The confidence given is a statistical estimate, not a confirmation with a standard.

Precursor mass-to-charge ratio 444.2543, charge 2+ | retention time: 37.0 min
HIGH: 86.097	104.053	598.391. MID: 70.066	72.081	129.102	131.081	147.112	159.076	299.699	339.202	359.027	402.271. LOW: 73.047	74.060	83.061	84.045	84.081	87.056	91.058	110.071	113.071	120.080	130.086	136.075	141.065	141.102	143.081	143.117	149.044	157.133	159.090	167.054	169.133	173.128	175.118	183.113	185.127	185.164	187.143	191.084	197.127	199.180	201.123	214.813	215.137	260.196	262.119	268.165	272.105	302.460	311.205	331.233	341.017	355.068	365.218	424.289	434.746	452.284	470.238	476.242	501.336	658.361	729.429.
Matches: {"ASMPVAAIK": "99%"}
Modified residues: none; Monoisotopic mass: 886.4946 Da; Precursor mass error: -0.6 ppm; Intensity explained: 76%; Backbone bonds with an ion: 7 of 8; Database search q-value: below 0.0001; From protein: Dihydrolipoyllysine-residue succinyltransferase component of 2-oxoglutarate dehydrogenase complex, mitochondrial (100120735, A0A7M7G6E5); Protein positions: 219-227; Species: Nasonia vitripennis
Fragment ions:
70.066: imm P
72.081: imm V
84.081: imm K-NH3
86.097: imm L/I
104.053: imm M
129.102: y(1)-H2O
130.086: y(1)-NH3
131.081: a(2)
141.065: b(2)-H2O
143.081: internal AA
147.112: y(1)
157.133: internal AI-CO
159.076: b(2)
169.133: internal PV-CO
185.127: internal AI
197.127: internal PV
260.196: y(2)
262.119: a(3)
268.165: internal PVA
272.105: b(3)-H2O
299.699: y(6)++
331.233: y(3)
339.202: internal PVAA
365.218: y(7)++
402.271: y(4)
452.284: internal PVAAI
501.336: y(5)
598.391: y(6)
729.429: y(7)

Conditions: Species of origin: Nasonia vitripennis. Proteolytic enzyme: trypsin. Spectrometer: Q Exactive HF.